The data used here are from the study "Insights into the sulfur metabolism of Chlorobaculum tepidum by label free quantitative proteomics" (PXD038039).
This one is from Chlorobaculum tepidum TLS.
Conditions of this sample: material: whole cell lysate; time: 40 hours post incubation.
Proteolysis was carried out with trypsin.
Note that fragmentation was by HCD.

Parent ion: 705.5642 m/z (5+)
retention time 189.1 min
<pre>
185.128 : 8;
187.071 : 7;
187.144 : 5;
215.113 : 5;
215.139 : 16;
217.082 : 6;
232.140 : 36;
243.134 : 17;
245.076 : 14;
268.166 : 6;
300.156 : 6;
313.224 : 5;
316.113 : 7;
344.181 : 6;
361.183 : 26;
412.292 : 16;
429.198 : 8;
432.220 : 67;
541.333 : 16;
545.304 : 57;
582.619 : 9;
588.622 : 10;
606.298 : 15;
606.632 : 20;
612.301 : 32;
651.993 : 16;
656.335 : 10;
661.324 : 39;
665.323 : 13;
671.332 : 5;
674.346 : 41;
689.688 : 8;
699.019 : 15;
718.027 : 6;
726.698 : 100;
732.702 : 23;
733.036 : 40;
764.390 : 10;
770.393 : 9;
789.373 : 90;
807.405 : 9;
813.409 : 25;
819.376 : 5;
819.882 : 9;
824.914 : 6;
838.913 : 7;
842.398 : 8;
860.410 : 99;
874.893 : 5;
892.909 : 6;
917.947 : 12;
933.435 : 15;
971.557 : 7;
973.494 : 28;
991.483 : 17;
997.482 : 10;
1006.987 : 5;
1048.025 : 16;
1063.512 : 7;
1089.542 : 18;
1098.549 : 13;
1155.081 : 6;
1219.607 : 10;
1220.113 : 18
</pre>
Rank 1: ALKVEPAVYHMNEGHSAFLTLELLADELAEGR
Probability: 0.99
Modifications: none | Elemental formula: C157H247N41O49S | Calculated mass: 3522.7817 Da | Precursor error: +0.8 ppm | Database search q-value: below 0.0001 | From protein: Glycogen phosphorylase family protein (CT1596, Q8KC30) | Observed mass: 3522.785 Da | Order not shown by the fragments: A1-L2, P6-Y9, H10-H15, G31-R32
Peak labels: 185.128 b(2); 187.071 internal-EG; 187.144 internal-LT-CO; 215.113 y(2)-NH3; 215.139 internal-LT; 217.082 internal-DE-CO; 232.140 y(2); 243.134 internal-LE; 245.076 internal-DE; 268.166 internal-PAV; 300.156 internal-LAD; 313.224 b(3); 316.113 internal-ADE; 344.181 internal-TLE; 361.183 y(3); 412.292 b(4); 429.198 internal-LADE; 432.220 y(4); 541.333 b(5); 545.304 y(5); 588.622 b(16)^3; 612.301 b(17)^3; 656.335 y(6)-H2O; 661.324 b(18)^3; 674.346 y(6); 699.019 b(19)^3; 732.702 b(20)^3; 733.036 b(20)^3 iso1; 789.373 y(7); 813.409 b(22)^3; 838.913 b(15)^2; 842.398 y(8)-H2O; 860.410 y(8); 917.947 b(17)^2; 971.557 b(9); 973.494 y(9); 991.483 b(18)^2; 1048.025 b(19)^2; 1089.542 b(20)-H2O^2; 1098.549 b(20)^2; 1155.081 b(21)^2; 1219.607 b(22)^2; 1220.113 b(22)^2 iso1